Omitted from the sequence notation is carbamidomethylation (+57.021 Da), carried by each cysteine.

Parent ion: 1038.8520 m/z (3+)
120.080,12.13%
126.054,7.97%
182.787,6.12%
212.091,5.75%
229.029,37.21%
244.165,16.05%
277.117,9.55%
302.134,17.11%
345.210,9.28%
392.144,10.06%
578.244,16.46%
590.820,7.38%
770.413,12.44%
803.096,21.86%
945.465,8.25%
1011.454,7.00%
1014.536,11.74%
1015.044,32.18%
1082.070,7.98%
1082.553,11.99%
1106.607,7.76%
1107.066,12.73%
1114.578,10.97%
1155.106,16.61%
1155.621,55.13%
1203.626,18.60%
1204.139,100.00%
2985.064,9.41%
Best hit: SVDFEMPPPSPPLNLHELSGPAEGASLTPK
Est. probability: 0.90
Mods: none | Formula: C139H216N34O45S | Intensity explained: 28% | Bonds covered: 8 of 29 | From protein: SRC kinase signaling inhibitor 1 (SRCIN1, Q9C0H9) | Residues: 857-886 | Observed mass: 3113.534 Da | Residues whose order the peaks leave open: S1-D3, F4-E5, P8-S10, P11-L18, S19-L27, P29-K30
Matched peaks: 120.080 Imm-F, 244.165 y2, 302.134 b3, 345.210 y3, 392.144 internal DFE, 578.244 b5, 1014.536 y20++, 1114.578 y12, 1155.106 y23++, 1203.626 y24++

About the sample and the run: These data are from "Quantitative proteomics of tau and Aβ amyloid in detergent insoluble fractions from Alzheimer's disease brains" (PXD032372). organism=Homo sapiens. Conditions of this sample: material: frontal cortex; clinical group: Alzheimer's disease. Digestion was done with trypsin. Peptides were fragmented with HCD and the spectra were recorded on Orbitrap Eclipse.